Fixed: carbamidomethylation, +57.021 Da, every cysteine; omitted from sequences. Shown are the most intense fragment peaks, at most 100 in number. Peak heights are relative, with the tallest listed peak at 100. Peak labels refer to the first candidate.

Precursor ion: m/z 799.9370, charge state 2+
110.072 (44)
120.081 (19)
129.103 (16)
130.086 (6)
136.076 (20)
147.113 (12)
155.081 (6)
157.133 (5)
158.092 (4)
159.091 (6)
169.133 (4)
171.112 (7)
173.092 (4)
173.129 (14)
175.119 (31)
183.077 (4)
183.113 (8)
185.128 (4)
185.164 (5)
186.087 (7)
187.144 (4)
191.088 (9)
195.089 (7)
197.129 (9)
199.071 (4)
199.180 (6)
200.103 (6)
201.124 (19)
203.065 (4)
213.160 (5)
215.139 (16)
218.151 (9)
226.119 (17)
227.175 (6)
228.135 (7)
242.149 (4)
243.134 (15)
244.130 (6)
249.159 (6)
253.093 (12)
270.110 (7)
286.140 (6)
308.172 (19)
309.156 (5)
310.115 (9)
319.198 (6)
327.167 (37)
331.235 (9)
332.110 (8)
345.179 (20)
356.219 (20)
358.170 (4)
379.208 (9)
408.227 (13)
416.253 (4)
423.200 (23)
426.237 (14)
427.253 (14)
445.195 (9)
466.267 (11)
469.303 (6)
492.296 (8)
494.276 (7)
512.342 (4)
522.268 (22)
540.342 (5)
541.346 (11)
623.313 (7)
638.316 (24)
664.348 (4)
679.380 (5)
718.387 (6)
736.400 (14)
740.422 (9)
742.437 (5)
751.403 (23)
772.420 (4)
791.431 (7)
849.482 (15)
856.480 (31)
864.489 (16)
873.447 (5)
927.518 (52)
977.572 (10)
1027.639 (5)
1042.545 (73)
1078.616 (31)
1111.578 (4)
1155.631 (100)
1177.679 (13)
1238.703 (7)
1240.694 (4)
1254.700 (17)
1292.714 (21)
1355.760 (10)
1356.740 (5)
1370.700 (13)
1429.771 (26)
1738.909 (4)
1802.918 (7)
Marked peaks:
110.072,imm H
120.081,imm F
158.092,y1-NH3
175.119,y1
186.087,internal-AGG
226.119,b3-H2O
244.130,b3
308.172,internal-GHL
327.167,b4-H2O
345.179,b4
379.208,y3
426.237,b5-H2O
492.296,y4
742.437,y6
791.431,p-NH3 2+
856.480,y8
927.518,y9
1042.545,y10
1155.631,y11
1254.700,y12
Sequence: GSVTVLDAGGHLLGFR
Assignment confidence: 0.99
Modifications: none | Calculated mass: 1597.8576 Da | Precursor error: +1.1 ppm | Bond coverage: 10 of 15 | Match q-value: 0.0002 | Species: Streptomyces rimosus | Neutral mass: 1597.859 Da | Order not fixed by the main ion series: G1-V3, H11-L12, G14-F15

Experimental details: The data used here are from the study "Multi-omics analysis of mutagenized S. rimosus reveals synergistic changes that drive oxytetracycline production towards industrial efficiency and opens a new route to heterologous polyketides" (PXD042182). The origin of the sample is Streptomyces rimosus subsp. rimosus. Sample conditions: material: cells. The protease used was trypsin. Instrument: Q Exactive HF. Processing: isotope clusters collapsed and converted to charge 1; other peaks left as measured.